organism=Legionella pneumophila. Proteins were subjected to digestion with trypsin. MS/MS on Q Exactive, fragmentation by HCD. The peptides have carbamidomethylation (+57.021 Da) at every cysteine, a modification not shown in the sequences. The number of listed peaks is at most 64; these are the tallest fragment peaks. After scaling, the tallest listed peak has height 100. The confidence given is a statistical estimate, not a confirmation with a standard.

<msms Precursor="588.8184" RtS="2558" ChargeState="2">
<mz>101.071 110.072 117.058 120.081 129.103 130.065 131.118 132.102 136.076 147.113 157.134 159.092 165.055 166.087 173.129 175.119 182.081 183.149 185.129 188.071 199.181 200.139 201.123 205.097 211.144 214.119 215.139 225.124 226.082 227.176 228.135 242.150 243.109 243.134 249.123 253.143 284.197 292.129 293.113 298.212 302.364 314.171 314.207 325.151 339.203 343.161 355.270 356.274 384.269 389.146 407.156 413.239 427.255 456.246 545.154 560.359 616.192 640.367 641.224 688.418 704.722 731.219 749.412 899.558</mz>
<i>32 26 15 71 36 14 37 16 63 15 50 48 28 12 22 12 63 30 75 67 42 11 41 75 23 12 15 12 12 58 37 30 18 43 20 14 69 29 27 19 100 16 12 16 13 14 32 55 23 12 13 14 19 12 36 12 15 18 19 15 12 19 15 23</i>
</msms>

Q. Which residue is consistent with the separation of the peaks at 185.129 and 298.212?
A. The match is leucine or isoleucine (L/I): gap 113.083, residue mass 113.084.

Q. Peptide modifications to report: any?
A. No reportable modification.

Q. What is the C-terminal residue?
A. That is tyrosine (Y).

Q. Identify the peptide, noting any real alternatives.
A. LAIEVNLNQY
Est. probability: 99%
Alternatives: -

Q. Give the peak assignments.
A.
y1	182.081
b2	185.129
b3	298.212
b4	427.255
b6	640.367
y2-H2O	292.129
y2-NH3	293.113
y3-NH3	407.156
a2	157.134
immonium Q	101.071
immonium Y	136.076

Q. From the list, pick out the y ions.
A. y1.